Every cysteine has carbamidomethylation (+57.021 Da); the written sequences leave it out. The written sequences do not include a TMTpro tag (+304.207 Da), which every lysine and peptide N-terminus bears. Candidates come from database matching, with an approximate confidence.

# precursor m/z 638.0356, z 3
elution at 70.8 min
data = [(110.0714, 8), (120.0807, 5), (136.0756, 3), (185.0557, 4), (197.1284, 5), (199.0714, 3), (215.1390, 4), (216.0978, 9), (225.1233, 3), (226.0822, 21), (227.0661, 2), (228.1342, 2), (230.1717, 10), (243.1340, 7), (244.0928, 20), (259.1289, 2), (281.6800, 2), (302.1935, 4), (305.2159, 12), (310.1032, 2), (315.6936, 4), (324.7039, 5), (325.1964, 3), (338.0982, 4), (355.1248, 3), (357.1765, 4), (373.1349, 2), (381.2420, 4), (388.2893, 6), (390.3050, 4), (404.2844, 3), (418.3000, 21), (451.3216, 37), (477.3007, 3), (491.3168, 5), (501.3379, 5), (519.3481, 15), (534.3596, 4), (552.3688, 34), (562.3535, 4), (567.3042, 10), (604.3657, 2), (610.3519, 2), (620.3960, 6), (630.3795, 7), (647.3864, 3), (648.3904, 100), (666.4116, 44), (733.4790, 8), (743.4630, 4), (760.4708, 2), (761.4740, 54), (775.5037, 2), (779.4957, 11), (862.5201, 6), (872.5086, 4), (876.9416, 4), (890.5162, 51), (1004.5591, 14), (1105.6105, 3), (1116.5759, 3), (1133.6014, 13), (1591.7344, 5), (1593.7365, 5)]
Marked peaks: int EL-CO (215.1390); int NT (216.0978); int EL-H2O (225.1233); int EN-H2O (226.0822); int LN (228.1342); int EL (243.1340); int EN (244.0928); whole tag (305.2159); y_3-H2O 2+ (324.7039); y_3-NH3 2+ (325.1964); int ENE-H2O (355.1248); int LEN (357.1765); int ENE (373.1349); y_4-H2O 2+ (381.2420); a_1 (390.3050); b_1 (418.3000); y_1 (451.3216); b_2-H2O (501.3379); b_2 (519.3481); y_2-H2O (534.3596); y_2 (552.3688); a_3 (620.3960); b_3-H2O (630.3795); b_3 (648.3904); y_3 (666.4116); a_4 (733.4790); b_4-H2O (743.4630); b_4 (761.4740); y_4 (779.4957); a_5 (862.5201); b_5-H2O (872.5086); b_5 (890.5162); b_6 (1004.5591); a_7 (1105.6105); b_7-NH3 (1116.5759); b_7 (1133.6014)
Putative peptide: LTELENELNTK (99%)
Formula: C71[13C]14H144N16[15N]4O28; Calculated mass: 1911.0810 Da; Precursor error: +2.1 ppm; Backbone bonds with an ion: 10 of 10; Observed mass: 1911.085 Da; Residues the ladder does not order: none

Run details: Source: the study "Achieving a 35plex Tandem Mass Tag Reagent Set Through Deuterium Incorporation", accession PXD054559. This one is from Homo sapiens. Conditions of this sample: material: cells. Protease for the digest: trypsin. Fragmented by HCD.